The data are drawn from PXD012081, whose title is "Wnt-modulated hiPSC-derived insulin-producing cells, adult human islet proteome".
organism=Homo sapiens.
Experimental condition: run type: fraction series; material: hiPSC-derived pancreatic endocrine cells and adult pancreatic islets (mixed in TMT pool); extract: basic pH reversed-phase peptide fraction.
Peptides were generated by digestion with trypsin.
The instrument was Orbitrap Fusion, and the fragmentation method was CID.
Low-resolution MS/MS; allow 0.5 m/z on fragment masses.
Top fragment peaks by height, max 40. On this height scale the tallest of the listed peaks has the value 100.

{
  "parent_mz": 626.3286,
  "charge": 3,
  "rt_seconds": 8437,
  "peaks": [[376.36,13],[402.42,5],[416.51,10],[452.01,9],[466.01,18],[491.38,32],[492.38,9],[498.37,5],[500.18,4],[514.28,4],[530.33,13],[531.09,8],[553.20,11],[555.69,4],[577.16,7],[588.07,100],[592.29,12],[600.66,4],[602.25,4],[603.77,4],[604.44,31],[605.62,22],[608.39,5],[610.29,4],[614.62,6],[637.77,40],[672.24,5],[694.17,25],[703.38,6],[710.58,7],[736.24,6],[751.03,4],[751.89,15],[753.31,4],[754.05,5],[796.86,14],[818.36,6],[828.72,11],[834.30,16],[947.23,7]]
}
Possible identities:
* (+229.16)-M(+15.99)HMWVEDVLDK(+229.16), moderate
* (+229.16)-MHM(+15.99)WVEDVLDK(+229.16), very low
Same sequence; the site is what is uncertain.
Taxon: Homo sapiens
Measured neutral mass: 1875.964 Da
Fragment annotation under the best match: 376.36 (y1) | 416.51 (b4^2+) | 466.01 (b5^2+) | 491.38 (y2) | 492.38 (y2 iso1) | 514.28 (b2) | 530.33 (b6^2+) | 588.07 (b7^2+) | 604.44 (y3) | 637.77 (b8^2+) | 694.17 (b9^2+) | 703.38 (y4) | 751.03 (y10^2+)